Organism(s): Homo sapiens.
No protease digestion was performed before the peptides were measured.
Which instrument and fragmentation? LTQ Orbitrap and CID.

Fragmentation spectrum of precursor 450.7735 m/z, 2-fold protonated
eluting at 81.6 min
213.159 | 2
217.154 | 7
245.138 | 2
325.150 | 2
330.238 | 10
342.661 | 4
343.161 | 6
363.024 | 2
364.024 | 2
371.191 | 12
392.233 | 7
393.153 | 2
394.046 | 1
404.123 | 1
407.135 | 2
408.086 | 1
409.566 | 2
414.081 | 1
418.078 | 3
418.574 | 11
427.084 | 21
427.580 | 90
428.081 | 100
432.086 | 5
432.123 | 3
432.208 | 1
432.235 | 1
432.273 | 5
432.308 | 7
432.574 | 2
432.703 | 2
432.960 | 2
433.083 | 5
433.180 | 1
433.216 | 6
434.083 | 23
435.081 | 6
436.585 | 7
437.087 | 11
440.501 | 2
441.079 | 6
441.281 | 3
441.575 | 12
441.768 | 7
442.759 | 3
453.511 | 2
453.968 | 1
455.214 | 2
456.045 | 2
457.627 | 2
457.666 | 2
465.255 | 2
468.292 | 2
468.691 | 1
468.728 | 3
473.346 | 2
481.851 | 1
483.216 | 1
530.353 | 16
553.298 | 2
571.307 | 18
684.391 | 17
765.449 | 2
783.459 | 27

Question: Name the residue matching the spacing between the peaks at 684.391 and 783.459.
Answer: The separation is 99.068, consistent with valine (V) at residue mass 99.068.

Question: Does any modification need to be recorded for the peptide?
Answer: No modifications to list.

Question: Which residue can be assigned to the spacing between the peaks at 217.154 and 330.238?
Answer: The observed gap, 113.084, agrees with the residue mass of leucine or isoleucine (L/I), 113.084.

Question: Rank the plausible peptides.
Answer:
  GLAETVLVV (90%)
  LAEGLSLVV (5%)
The fragments do not clearly separate these candidates.

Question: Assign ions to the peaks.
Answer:
- 783.459: b8
- 571.307: b6
- 684.391: b7
- 530.353: y5
- 371.191: b4
- 330.238: y3
- 217.154: y2
- 441.768: precursor-18^2
- 765.449: b8-18
- 553.298: b6-18